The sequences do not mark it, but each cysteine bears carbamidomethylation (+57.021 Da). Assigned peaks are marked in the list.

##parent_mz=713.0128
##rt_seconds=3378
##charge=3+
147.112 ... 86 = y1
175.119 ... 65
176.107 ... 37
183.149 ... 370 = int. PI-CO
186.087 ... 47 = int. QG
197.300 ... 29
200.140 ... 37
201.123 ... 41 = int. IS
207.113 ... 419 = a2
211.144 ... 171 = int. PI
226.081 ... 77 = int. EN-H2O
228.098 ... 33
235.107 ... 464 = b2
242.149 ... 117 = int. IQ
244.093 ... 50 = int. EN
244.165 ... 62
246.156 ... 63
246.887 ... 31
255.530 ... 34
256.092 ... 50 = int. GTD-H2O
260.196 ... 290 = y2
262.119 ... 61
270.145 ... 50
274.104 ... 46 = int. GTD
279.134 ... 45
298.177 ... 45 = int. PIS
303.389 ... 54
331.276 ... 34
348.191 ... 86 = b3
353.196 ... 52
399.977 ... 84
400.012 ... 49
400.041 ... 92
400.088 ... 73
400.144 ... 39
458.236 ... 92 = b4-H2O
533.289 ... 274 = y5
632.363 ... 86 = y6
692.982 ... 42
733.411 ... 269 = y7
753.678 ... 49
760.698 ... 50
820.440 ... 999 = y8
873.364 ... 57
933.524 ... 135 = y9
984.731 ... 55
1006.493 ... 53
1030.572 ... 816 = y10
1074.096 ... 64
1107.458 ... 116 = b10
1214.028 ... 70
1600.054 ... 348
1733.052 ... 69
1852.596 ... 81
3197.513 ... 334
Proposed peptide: SFIQGSDENEPISTVGTDLK
Assignment confidence: confident, 99%
Modifications: none; Monoisotopic mass: 2136.0223 Da; Mass error: -2.7 ppm; Explained intensity: 69%; Organism: Schistosoma mansoni; Neutral mass: 2136.017 Da; Residues whose order the peaks leave open: S1-F2, Q4-E10, G16-D18

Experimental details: Material from Schistosoma mansoni was analysed. Conditions of this sample: material: esophageal fragment of adult worm; time: adult, 45 days after mouse infection. The digestion used trypsin. Recorded on Q Exactive HF.